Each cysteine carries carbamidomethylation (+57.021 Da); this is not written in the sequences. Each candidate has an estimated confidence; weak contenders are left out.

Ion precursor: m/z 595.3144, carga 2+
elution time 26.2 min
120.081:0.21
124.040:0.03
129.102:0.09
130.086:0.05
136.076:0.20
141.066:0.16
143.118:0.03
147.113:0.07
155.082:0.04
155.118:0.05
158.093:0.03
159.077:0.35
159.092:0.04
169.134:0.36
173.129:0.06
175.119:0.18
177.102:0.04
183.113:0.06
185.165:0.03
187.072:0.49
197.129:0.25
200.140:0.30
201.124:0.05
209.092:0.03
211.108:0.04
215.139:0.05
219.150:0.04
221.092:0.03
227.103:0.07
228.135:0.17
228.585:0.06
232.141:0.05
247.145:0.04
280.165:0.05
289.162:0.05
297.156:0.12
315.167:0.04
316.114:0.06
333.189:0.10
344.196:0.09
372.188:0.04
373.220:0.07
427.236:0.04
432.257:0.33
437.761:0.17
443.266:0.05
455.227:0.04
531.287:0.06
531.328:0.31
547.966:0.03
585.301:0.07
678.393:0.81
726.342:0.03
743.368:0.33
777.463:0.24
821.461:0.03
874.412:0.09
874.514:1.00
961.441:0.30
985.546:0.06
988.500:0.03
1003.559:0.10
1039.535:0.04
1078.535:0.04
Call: GEEPVFVVTGR
Estimated probability: 99%
Modifications: none
Precursor mass error: +0.3 ppm
Order not fixed by the main ion series: G1-E2
Ion assignments: imm F = 120.081; y1-NH3 = 158.093; a2 = 159.077; int(PV-CO) = 169.134; int(VT-CO) = 173.129; y1 = 175.119; int(VT-H2O) = 183.113; b2 = 187.072; int(PV) = 197.129; int(VT) = 201.124; int(EP-H2O) = 209.092; int(VF-CO) = 219.150; int(EP) = 227.103; y2 = 232.141; int(VF) = 247.145; b3 = 316.114; y3 = 333.189; int(PVF) = 344.196; y4 = 432.257; y8²⁺ = 437.761; int(PVFV) = 443.266; y5 = 531.328; y6 = 678.393; y7 = 777.463; y8 = 874.514; y9-H2O = 985.546; y9 = 1003.559

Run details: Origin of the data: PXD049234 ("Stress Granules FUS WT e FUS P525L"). Taxonomy: Homo sapiens. Recorded for this sample: material: stress granule immunoprecipitate; genotype: FUS P525L; treatment: anti-GFP pull-down (GFP-G3BP1); stress: sodium arsenite 0.5 mM. Protein cleavage by trypsin. MS2 spectra: HCD, acquired on Orbitrap Exploris 480.